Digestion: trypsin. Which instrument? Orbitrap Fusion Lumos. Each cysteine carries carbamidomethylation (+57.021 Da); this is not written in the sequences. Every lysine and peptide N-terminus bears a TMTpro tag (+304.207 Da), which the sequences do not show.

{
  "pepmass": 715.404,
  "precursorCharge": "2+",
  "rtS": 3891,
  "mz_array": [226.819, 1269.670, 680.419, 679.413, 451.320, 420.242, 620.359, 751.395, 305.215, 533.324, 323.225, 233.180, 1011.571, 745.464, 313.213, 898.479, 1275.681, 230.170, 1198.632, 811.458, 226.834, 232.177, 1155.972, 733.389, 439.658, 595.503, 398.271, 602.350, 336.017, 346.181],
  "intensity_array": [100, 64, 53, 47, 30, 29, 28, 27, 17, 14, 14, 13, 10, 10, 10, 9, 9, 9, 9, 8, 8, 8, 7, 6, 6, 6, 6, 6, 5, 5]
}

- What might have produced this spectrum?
  DLSMPMK [95%]

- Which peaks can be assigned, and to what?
  intact tag 305.215 | b1 420.242 | y1 451.320 | b2 533.324 | b3-H2O 602.350 | b3 620.359 | y3 679.413 | b4-H2O 733.389 | b4 751.395

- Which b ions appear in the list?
  b1, b2, b3 and b4.